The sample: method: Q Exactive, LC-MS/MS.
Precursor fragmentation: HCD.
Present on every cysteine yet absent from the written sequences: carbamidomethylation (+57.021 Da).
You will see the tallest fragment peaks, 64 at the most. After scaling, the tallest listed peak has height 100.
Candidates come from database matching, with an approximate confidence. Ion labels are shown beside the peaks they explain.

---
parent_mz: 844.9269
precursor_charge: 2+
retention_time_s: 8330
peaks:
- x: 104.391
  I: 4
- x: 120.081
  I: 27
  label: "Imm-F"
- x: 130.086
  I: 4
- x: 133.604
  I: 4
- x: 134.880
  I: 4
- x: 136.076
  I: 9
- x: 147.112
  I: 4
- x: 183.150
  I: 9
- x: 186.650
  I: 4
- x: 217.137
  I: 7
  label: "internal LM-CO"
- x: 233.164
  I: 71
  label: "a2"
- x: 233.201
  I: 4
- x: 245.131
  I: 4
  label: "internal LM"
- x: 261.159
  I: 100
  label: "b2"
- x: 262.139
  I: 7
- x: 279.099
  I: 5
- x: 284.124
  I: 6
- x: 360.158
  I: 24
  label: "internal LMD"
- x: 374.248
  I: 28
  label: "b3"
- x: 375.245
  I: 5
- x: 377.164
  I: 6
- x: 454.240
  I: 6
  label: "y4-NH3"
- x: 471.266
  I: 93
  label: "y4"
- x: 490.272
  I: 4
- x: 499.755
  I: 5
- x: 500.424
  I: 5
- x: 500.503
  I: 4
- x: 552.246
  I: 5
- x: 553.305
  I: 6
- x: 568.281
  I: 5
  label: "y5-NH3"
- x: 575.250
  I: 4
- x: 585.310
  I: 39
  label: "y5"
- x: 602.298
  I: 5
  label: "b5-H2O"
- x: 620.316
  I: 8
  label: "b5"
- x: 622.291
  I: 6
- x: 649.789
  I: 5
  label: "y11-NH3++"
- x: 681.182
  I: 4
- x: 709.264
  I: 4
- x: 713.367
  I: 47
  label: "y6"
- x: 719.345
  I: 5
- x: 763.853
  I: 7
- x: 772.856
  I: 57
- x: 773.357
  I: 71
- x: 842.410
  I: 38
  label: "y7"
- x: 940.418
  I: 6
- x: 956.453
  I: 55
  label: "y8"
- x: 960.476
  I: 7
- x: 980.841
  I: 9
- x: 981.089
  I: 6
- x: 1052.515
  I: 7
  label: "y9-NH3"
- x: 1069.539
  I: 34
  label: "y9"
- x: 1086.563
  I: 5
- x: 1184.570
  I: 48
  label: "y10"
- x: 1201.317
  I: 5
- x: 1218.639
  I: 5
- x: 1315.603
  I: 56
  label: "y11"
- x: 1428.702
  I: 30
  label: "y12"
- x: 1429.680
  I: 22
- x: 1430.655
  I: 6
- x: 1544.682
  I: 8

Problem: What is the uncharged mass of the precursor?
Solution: Applying (m/z − 1.00728) × 2 yields 1687.839 Da.

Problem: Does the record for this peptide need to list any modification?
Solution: No modifications to list.

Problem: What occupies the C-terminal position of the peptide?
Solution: Glutamine, written Q.

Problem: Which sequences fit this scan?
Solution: IFLMDLNEQNPRAQ - very high

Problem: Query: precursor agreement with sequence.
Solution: m/z calculated: 844.9249. Resulting error: +2.4 ppm.

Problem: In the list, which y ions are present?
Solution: y4, y5, y6, y7, y8, y9, y10, y11 and y12.